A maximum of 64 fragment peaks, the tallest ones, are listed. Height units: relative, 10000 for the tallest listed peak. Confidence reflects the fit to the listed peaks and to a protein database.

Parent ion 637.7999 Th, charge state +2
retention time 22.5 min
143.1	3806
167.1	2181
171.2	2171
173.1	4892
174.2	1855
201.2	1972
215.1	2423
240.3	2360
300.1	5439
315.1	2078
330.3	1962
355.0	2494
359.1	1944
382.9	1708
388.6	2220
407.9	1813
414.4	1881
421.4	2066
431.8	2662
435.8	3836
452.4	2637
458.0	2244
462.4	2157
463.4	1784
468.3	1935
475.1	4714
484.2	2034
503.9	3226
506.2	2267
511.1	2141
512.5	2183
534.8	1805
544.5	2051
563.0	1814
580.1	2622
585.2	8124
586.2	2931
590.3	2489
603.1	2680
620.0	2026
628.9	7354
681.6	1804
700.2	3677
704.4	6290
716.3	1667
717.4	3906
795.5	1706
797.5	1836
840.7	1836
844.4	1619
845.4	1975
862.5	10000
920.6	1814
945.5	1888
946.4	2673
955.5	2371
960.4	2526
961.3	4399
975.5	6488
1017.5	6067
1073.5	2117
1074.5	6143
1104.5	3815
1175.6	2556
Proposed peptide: VAELSATQC(+57.02)C(+57.02)K(+8.01)
ID confidence: very high
Chemical formula: C44[13C]6H87N13[15N]2O19S2 | Precursor mass error: -2.6 ppm | Share of listed intensity explained: 39% | Backbone bonds with an ion: 8 of 10 | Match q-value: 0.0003 | Residues whose order the peaks leave open: S5-A6, C10-K11
Ions assigned:
mz,ion
862.5,y7
585.2,y4-H2O
628.9,prec-H2O++
975.5,y8
704.4,y5
300.1,b3
475.1,y3
1104.5,y9
143.1,a2
586.2,y4-H2O isotope
603.1,y4
431.8,y7++
1175.6,y10
960.4,b9
171.2,b2
315.1,y2
844.4,y7-H2O

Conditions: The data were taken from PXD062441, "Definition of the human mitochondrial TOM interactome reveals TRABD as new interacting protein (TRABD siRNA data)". The material is from Homo sapiens. Sample conditions: strain: HEK293 Flp-In T-REx; material: whole cell lysate; medium: SILAC DMEM high glucose with 10% dialyzed FBS; time: 72 h after siRNA transfection; silac mix: TRABD siRNA versus non-targeting siRNA. The proteins were cleaved with trypsin. For these measurements the instrument was Orbitrap Ascend and fragmentation was done by HCD. Fragment masses are of low resolution, good to about 0.5 m/z.